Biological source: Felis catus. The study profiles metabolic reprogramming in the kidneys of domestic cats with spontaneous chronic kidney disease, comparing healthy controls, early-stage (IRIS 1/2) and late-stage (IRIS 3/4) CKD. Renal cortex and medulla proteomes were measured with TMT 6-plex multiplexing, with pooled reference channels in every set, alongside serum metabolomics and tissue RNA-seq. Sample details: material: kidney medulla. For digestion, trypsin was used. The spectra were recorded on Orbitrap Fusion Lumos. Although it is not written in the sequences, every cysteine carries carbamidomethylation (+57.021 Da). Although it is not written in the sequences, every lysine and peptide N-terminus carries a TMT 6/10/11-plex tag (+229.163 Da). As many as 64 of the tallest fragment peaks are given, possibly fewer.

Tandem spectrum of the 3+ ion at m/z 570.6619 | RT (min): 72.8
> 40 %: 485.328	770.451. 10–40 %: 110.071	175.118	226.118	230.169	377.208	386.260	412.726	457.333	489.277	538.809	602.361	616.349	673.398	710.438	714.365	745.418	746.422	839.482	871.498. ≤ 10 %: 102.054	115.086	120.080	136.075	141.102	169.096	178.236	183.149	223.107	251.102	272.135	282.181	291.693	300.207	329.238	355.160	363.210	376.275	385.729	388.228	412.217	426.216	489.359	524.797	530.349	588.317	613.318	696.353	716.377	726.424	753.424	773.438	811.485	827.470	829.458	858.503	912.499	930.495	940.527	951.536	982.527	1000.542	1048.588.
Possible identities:
1) VGVPQETPALTVNR [high]
Modifications: only the fixed ones; Bond coverage: 11 of 13; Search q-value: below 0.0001; Protein match: Acetyl-CoA acyltransferase 2 (ACAA2, A0ABI7Y556); Position in protein: 77-90; Order not shown by the fragments: P4-Q5, V12-N13
Peak assignments: 102.054 is imm E, 141.102 is internal PA-CO, 169.096 is internal PA, 175.118 is y1, 226.118 is internal PQ, 230.169 is intact tag, 272.135 is y2-NH3, 282.181 is internal PAL, 329.238 is b1, 355.160 is internal PQE, 385.729 is y7++, 386.260 is b2, 388.228 is y3, 457.333 is a3, 485.328 is b3, 489.277 is y4, 602.361 is y5, 673.398 is y6, 710.438 is b5, 753.424 is y7-NH3, 770.451 is y7, 811.485 is a6, 839.482 is b6, 871.498 is y8, 940.527 is b7, 982.527 is y9-H2O, 1000.542 is y9